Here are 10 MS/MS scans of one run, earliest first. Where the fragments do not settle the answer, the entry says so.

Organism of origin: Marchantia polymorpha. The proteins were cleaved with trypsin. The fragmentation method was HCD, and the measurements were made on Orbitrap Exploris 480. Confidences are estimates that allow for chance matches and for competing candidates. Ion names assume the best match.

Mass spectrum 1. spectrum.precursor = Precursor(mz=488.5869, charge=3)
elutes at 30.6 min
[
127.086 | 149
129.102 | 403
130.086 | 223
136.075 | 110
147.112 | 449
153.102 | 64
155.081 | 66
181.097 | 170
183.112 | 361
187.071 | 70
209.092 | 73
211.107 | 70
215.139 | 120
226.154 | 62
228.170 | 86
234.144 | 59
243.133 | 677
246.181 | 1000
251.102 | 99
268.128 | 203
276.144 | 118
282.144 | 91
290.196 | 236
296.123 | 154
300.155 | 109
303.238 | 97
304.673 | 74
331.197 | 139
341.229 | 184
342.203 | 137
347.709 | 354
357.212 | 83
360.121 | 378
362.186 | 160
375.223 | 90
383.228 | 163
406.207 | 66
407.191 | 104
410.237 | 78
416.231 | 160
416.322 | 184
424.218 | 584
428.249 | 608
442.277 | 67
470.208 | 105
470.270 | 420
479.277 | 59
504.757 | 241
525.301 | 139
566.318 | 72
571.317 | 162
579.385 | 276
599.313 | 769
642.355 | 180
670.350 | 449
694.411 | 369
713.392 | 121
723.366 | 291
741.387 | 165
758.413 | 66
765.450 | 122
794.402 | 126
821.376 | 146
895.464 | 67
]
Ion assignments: {"147.112": "y1 +K", "234.144": "y2 +S", "331.197": "y3 +P", "428.249": "y4 +P", "525.301": "y5 +P", "304.673": "y6++ +T[-18.0106]", "723.366": "y7 +D", "362.186": "y7++", "794.402": "y8 +A", "341.229": "b3 +RAL", "470.270": "b4 +E", "599.313": "b5 +E", "670.350": "b6 +A", "741.387": "b7 +A", "129.102": "y1-H2O", "130.086": "y1-NH3", "410.237": "y4-H2O", "424.218": "y9-H2O++", "442.277": "a4", "571.317": "a5", "642.355": "a6", "713.392": "a7", "282.144": "int PPS", "296.123": "int DT[-18.0106]P"}
Candidate: RALEEAADT[-18.0106]PPPSK [65%] / RALEEAAD[-18.0106]TPPPSK [25%]
The site of the modification is ambiguous.
Measured neutral mass: 1462.739 Da

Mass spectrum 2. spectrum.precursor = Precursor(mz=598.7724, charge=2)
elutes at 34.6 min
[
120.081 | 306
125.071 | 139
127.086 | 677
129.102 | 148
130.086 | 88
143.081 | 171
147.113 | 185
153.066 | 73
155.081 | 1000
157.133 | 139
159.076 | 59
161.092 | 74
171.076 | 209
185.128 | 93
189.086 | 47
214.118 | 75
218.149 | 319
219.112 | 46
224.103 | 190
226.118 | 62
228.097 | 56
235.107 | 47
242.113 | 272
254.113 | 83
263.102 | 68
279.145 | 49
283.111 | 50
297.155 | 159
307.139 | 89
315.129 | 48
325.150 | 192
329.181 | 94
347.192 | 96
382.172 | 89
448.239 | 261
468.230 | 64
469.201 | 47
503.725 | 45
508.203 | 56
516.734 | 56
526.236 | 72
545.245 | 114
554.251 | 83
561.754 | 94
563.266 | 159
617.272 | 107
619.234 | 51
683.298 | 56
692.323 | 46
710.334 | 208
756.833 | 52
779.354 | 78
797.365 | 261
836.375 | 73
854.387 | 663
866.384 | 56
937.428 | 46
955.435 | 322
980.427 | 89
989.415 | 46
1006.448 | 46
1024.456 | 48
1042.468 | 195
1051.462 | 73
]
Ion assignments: {"147.113": "y1 +K", "218.149": "y2 +A", "347.192": "y3 +E", "448.239": "y4 +T", "563.266": "y5 +D", "710.334": "y6 +F", "797.365": "y7 +S", "854.387": "y8 +G", "955.435": "y9 +T", "1042.468": "y10 +S", "155.081": "b2 +[+26.0157]-AG", "242.113": "b3 +S", "129.102": "y1-H2O", "130.086": "y1-NH3", "329.181": "y3-H2O", "692.323": "y6-H2O", "779.354": "y7-H2O", "836.375": "y8-H2O", "937.428": "y9-H2O", "1024.456": "y10-H2O", "224.103": "b3-H2O", "325.150": "b4-H2O", "382.172": "b5-H2O", "469.201": "b6-H2O", "127.086": "a2", "214.118": "a3", "159.076": "int TG", "161.092": "int ST-CO", "171.076": "int ST-H2O", "189.086": "int ST", "235.107": "int SF", "263.102": "int FD", "120.081": "immonium F"}
Candidate: [+26.0157]-AGSTGSFDTEAK [85%]
Mods: an acetaldehyde adduct on the N-terminus
Explained intensity: 73%
Measured neutral mass: 1195.530 Da
Stretches of unproven order: A1-G2

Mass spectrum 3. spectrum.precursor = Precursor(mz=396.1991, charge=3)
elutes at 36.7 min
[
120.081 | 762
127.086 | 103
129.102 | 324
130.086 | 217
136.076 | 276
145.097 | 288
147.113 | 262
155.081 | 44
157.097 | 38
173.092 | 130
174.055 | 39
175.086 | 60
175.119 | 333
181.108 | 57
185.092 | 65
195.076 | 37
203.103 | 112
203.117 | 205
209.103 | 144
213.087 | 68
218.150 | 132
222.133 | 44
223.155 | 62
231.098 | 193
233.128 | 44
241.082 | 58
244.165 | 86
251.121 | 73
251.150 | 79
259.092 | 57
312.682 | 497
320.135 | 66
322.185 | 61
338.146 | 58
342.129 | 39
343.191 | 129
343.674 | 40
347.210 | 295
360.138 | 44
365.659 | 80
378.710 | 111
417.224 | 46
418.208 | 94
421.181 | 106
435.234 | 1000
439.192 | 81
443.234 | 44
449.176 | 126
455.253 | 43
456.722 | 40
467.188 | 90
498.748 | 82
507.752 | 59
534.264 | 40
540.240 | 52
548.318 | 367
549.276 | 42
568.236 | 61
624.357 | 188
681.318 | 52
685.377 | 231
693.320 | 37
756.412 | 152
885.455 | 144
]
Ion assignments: {"175.119": "y1 +R", "435.234": "y3 +PY", "548.318": "y4 +I", "685.377": "y5 +H", "343.191": "y5++", "756.412": "y6 +A", "378.710": "y6++", "885.455": "y7 +E", "443.234": "y7++", "507.752": "y8++ +E", "173.092": "b2 +AT", "417.224": "y3-H2O", "418.208": "y3-NH3", "498.748": "y8-H2O++", "549.276": "y9-H2O++", "155.081": "b2-H2O", "145.097": "a2", "320.135": "int EAH-H2O", "322.185": "int AHI", "338.146": "int EAH", "342.129": "int TEE-H2O", "360.138": "int TEE", "467.188": "int EEAH", "136.076": "immonium Y"}
Candidate: ATEEAHIPYR [99%]
Mods: none
Explained intensity: 44%
Protein: Kinesin-like calmodulin-binding protein (AXG93_4225s1170, A0A176WSK4)
Measured neutral mass: 1185.575 Da
Stretches of unproven order: A1-T2, P8-Y9

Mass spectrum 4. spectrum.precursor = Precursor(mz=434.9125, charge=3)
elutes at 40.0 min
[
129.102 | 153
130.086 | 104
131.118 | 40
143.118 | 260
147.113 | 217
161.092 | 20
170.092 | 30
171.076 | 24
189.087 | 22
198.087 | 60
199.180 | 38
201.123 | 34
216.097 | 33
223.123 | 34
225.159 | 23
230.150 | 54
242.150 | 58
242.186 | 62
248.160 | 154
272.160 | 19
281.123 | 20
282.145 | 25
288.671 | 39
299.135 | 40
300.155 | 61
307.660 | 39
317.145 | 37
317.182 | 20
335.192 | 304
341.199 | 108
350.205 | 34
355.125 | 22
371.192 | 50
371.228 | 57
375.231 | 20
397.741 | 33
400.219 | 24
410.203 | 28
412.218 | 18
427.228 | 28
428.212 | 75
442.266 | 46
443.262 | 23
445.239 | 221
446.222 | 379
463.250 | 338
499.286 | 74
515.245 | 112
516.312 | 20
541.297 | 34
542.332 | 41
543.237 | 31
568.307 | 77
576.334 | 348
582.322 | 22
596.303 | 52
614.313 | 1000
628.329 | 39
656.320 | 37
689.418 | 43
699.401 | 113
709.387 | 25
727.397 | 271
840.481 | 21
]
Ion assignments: {"147.113": "y1 +K", "248.160": "y2 +T", "335.192": "y3 +S", "463.250": "y4 +Q", "576.334": "y5 +L", "288.671": "y5++", "689.418": "y6 +L", "242.186": "b2 +VK[+14.0157]", "371.228": "b3 +E", "442.266": "b4 +A", "499.286": "b5 +G", "614.313": "b6 +D", "307.660": "b6++", "727.397": "b7 +L", "840.481": "b8 +L", "129.102": "y1-H2O", "130.086": "y1-NH3", "230.150": "y2-H2O", "317.182": "y3-H2O", "445.239": "y4-H2O", "446.222": "y4-NH3", "223.123": "y4-H2O++", "225.159": "b2-NH3", "596.303": "b6-H2O", "709.387": "b7-H2O", "699.401": "a7", "161.092": "int ST-CO", "171.076": "int ST-H2O", "189.087": "int ST", "198.087": "int QS-H2O", "216.097": "int QS", "242.150": "int LQ", "272.160": "int K[+14.0157]E", "299.135": "int QST-H2O", "317.145": "int QST", "400.219": "int K[+14.0157]EAG"}
Candidate: VK[+14.0157]EAGDLLQSTK [85%]
Mods: methylation on K2
Explained intensity: 77%
Measured neutral mass: 1301.716 Da
Stretches of unproven order: V1-K2

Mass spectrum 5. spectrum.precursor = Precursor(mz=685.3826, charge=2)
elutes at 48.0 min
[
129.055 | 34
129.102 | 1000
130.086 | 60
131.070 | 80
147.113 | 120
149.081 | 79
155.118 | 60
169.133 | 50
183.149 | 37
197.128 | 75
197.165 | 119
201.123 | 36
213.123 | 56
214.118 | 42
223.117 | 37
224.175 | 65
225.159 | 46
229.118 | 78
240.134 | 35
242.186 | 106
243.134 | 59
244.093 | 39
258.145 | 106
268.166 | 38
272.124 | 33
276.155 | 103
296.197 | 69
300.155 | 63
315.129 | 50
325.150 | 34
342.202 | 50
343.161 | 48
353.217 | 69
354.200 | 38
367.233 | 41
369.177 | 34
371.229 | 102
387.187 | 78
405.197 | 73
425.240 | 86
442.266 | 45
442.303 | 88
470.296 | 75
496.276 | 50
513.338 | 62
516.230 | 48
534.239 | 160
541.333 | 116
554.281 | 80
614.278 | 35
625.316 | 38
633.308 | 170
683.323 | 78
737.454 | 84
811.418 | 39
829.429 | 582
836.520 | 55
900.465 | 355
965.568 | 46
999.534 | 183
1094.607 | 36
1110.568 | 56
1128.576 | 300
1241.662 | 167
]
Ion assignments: {"147.113": "y1 +K", "276.155": "y2 +E", "405.197": "y3 +E", "534.239": "y4 +E", "633.308": "y5 +V", "829.429": "y7 +PV", "900.465": "y8 +A", "999.534": "y9 +V", "1128.576": "y10 +E", "1241.662": "y11 +L", "242.186": "b2 +KL", "371.229": "b3 +E", "470.296": "b4 +V", "541.333": "b5 +A", "737.454": "b7 +PV", "836.520": "b8 +V", "965.568": "b9 +E", "1094.607": "b10 +E", "129.102": "y1-H2O", "130.086": "y1-NH3", "258.145": "y2-H2O", "387.187": "y3-H2O", "516.230": "y4-H2O", "811.418": "y7-H2O", "1110.568": "y10-H2O", "224.175": "b2-H2O", "225.159": "b2-NH3", "353.217": "b3-H2O", "354.200": "b3-NH3", "442.303": "a4", "513.338": "a5", "169.133": "int PV-CO", "197.128": "int PV", "201.123": "int EV-CO", "229.118": "int EV", "243.134": "int LE", "268.166": "int VAP", "296.197": "int PVV", "300.155": "int EVA", "342.202": "int LEV", "367.233": "int VAPV", "425.240": "int PVVE", "554.281": "int PVVEE", "683.323": "int PVVEEE"}
Candidate: KLEVAPVVEEEK [99%]
Mods: none
Explained intensity: 85%
Protein: Biotin carboxyl carrier protein of acetyl-CoA carboxylase (AXG93_3932s1090, A0A176VKB0)
Measured neutral mass: 1368.751 Da
Stretches of unproven order: P6-V7

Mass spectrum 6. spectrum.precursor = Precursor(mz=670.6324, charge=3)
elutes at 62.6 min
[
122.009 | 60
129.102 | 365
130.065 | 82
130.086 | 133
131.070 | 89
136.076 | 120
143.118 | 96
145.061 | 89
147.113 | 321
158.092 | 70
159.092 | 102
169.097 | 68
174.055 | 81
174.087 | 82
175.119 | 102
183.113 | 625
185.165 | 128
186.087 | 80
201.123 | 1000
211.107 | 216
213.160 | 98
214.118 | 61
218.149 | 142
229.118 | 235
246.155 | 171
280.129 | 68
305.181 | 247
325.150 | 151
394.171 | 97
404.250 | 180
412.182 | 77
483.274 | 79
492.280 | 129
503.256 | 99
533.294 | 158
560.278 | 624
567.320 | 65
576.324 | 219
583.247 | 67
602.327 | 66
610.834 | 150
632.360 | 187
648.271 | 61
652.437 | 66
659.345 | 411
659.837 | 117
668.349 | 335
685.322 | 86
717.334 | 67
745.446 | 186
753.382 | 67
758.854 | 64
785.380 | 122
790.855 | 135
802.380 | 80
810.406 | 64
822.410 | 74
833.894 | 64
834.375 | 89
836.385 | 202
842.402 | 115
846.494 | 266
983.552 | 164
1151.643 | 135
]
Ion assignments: {"147.113": "y1 +K", "218.149": "y2 +A", "305.181": "y3 +S", "404.250": "y4 +V", "533.294": "y5 +E", "632.360": "y6 +V", "745.446": "y7 +I", "846.494": "y8 +T", "983.552": "y9 +H", "492.280": "y9++", "1151.643": "y11 +PA", "576.324": "y11++", "717.334": "y13++ +DS[+79.9663]", "790.855": "y14++ +M[+15.9949]", "834.375": "y15++ +S", "229.118": "b2 +EV", "129.102": "y1-H2O", "130.086": "y1-NH3", "483.274": "y9-H2O++", "567.320": "y11-H2O++", "610.834": "y12-H3PO4++", "668.349": "y13-H3PO4++", "758.854": "y14-CH4SO++", "785.380": "y15-H3PO4++", "842.402": "y16-H3PO4++", "211.107": "b2-H2O", "325.150": "b3-H2O", "412.182": "b4-H2O", "201.123": "a2", "169.097": "int PA", "185.165": "int IV-CO", "213.160": "int IV", "214.118": "int VN"}
Candidate: EVNSM[+15.9949]DS[+79.9663]PAHTIVEVSAK [99%]
Mods: oxidation on M5 and phosphorylation on S7
Explained intensity: 59%
Measured neutral mass: 2008.875 Da
Stretches of unproven order: E1-V2, D6-S7, P8-A9

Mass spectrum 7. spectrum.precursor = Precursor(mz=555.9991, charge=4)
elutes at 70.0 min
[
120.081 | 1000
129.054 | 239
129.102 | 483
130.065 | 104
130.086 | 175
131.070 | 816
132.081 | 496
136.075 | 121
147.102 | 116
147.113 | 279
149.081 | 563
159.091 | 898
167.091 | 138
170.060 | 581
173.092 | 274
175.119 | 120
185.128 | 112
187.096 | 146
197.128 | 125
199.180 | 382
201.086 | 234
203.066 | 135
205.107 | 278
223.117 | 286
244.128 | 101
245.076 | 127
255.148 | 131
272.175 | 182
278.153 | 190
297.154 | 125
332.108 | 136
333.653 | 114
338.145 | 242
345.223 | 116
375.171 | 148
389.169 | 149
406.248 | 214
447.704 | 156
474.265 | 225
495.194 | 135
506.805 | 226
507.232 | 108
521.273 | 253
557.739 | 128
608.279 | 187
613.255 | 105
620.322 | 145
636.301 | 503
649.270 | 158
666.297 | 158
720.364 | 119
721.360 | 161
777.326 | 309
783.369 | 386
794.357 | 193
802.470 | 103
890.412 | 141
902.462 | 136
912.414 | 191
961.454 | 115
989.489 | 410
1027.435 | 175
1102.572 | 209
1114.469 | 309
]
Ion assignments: {"147.113": "y1 +K", "278.153": "y2 +M", "406.248": "y3 +K", "521.273": "y4 +D", "636.301": "y5 +D", "783.369": "y6 +F", "912.414": "y7 +E", "1027.435": "y8 +D", "1114.469": "y9 +S", "557.739": "y9++", "666.297": "b5", "333.653": "b5++", "794.357": "b6 +Q", "129.102": "y1-H2O", "130.086": "y1-NH3", "447.704": "y7-H2O++", "613.255": "y10-H2O++", "649.270": "b5-NH3", "777.326": "b6-NH3", "389.169": "b6-NH3++", "890.412": "b7-NH3", "961.454": "b8-NH3", "272.175": "a2", "173.092": "int AE-CO", "185.128": "int LA", "201.086": "int AE", "203.066": "int SD", "244.128": "int DK", "245.076": "int DE", "332.108": "int ESD", "375.171": "int DKM", "495.194": "int DHNQ", "120.081": "immonium F", "159.091": "immonium W"}
Candidate: WLDHNQLAESDEFDDKMK [99%]
Mods: none
Explained intensity: 54%
Protein: Uncharacterized protein (AXG93_3506s1130, A0A176VKF2)
Measured neutral mass: 2219.967 Da
Stretches of unproven order: W1-N5, L7-E9

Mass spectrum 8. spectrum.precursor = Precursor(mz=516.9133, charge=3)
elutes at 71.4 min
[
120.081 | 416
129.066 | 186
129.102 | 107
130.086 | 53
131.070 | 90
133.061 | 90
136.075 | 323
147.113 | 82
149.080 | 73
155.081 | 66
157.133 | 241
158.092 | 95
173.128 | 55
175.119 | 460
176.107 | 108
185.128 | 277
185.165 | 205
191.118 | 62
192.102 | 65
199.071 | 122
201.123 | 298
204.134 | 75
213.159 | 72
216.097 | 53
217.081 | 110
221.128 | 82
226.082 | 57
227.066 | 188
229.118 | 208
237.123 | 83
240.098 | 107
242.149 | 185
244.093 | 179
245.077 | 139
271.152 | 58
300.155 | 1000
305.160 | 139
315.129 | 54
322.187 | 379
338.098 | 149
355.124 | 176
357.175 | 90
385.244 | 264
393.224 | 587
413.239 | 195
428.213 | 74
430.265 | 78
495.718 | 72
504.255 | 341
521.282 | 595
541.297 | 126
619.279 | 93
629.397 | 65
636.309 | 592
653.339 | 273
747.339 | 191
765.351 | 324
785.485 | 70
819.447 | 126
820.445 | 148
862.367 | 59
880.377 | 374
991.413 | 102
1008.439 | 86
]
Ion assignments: {"175.119": "y1 +R", "322.187": "y2 +F", "393.224": "y3 +A", "521.282": "y4 +Q", "636.309": "y5 +D", "765.351": "y6 +E", "880.377": "y7 +D", "1008.439": "y8 +Q", "185.128": "b2 +LA", "300.155": "b3 +D", "413.239": "b4 +L", "541.297": "b5 +Q", "158.092": "y1-NH3", "305.160": "y2-NH3", "504.255": "y4-NH3", "619.279": "y5-NH3", "747.339": "y6-H2O", "862.367": "y7-H2O", "991.413": "y8-NH3", "495.718": "y8-H2O++", "157.133": "a2", "385.244": "a4", "201.123": "int DL-CO", "216.097": "int QD-CO", "217.081": "int DE-CO", "227.066": "int DE-H2O", "229.118": "int DL", "242.149": "int LQ", "244.093": "int QD", "245.077": "int DE", "315.129": "int DQA", "357.175": "int DLQ", "428.213": "int ADLQ", "120.081": "immonium F"}
Candidate: LADLQQDEDQAFR [99%]
Mods: none
Explained intensity: 72%
Measured neutral mass: 1547.718 Da
Stretches of unproven order: L1-A2

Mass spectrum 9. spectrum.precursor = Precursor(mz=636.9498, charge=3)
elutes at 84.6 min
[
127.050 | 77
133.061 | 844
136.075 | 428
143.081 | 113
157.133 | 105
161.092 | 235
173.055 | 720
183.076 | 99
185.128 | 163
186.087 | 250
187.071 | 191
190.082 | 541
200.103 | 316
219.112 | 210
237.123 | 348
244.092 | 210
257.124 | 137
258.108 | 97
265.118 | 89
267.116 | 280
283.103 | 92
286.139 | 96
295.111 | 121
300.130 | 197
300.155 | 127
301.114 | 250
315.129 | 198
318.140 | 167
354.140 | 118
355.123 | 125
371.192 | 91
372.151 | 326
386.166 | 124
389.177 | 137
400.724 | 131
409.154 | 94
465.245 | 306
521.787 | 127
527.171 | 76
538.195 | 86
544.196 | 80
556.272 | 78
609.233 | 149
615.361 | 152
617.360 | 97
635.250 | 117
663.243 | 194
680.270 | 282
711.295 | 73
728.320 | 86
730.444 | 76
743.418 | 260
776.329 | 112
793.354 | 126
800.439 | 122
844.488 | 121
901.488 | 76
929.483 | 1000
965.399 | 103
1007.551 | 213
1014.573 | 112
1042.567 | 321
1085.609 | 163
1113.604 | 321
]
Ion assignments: {"133.061": "y1 +N", "190.082": "y2 +G", "318.140": "y3 +Q", "389.177": "y4 +A", "295.111": "b2 +YM", "409.154": "b3 +N", "538.195": "b4 +E", "609.233": "b5 +A", "680.270": "b6 +A", "793.354": "b7 +L", "965.399": "b9 +GD", "173.055": "y2-NH3", "300.130": "y3-H2O", "301.114": "y3-NH3", "372.151": "y4-NH3", "556.272": "y6-NH3", "663.243": "b6-NH3", "776.329": "b7-NH3", "267.116": "a2", "244.092": "int GDA", "257.124": "int ANA", "258.108": "int ADA", "286.139": "int LGD", "300.155": "int DAI", "315.129": "int NEA", "371.192": "int ADAI", "386.166": "int NEAA", "136.075": "immonium Y"}
Candidate: YMNEAALGDANADAIAQGN [99%]
Mods: none
Explained intensity: 49%
Measured neutral mass: 1907.828 Da
Stretches of unproven order: Y1-M2, G8-D9, A10-I15

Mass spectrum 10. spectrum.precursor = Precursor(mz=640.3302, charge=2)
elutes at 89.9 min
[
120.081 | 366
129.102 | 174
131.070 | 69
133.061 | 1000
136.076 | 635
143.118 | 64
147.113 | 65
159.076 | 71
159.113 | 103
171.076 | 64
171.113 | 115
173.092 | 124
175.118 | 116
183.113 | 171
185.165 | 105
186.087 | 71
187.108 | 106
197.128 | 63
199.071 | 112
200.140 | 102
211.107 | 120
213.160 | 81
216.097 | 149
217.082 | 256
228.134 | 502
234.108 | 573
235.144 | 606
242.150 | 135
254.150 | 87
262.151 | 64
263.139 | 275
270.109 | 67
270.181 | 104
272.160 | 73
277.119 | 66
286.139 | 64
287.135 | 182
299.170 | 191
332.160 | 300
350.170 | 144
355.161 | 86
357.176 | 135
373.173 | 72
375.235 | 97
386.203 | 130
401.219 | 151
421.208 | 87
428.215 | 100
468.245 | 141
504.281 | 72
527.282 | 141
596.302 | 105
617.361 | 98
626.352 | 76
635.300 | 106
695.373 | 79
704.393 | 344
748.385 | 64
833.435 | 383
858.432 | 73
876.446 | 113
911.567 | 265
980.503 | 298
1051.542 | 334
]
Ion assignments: {"175.118": "y1 +R", "262.151": "y2 +S", "375.235": "y3 +L", "504.281": "y4 +E", "617.361": "y5 +L", "704.393": "y6 +S", "833.435": "y7 +E", "980.503": "y8 +F", "1051.542": "y9 +A", "228.134": "b2 +LN", "299.170": "b3 +A", "211.107": "b2-NH3", "200.140": "a2", "120.081": "immonium F"}
Candidate: LNAFESLELSR picked at isotope +1 [90%]
Mods: none
Explained intensity: 27%
Protein: Clathrin heavy chain (AXG93_2402s1260, A0A176VTJ1)
Measured neutral mass: 1278.646 Da (M+1 peak)
Stretches of unproven order: L1-N2